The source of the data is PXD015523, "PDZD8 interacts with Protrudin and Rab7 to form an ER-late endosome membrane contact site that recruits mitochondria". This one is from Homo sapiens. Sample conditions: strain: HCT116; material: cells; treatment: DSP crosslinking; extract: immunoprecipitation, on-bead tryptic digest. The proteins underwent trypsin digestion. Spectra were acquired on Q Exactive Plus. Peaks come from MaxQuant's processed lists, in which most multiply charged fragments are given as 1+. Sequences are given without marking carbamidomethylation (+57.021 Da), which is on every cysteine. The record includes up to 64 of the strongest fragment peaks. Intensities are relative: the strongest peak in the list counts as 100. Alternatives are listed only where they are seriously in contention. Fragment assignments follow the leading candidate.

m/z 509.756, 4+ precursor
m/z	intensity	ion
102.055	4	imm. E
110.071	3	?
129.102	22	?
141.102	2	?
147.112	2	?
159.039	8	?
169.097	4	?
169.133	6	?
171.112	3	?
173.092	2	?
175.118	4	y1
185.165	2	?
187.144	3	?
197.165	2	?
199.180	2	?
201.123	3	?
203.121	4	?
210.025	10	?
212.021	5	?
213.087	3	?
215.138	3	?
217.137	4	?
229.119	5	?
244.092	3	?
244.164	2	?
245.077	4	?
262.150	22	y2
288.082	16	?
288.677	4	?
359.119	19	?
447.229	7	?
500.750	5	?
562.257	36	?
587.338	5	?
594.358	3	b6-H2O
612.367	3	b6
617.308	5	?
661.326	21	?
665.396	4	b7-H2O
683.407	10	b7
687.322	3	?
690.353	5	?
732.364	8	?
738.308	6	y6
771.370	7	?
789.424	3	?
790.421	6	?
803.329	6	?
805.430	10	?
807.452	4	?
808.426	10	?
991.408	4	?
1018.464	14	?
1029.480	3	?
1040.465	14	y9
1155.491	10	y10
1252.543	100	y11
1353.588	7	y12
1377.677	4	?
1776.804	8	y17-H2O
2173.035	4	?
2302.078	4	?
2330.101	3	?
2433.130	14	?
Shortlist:
- KLPATTATPDSSKTEMDSR 0.90
Explained intensity: 37%
Backbone bonds with an ion: 8 of 18
Protein: SH3 domain-containing kinase-binding protein 1 (SH3KBP1, Q96B97)
Protein positions: 247-265
Precursor neutral mass: 2034.995 Da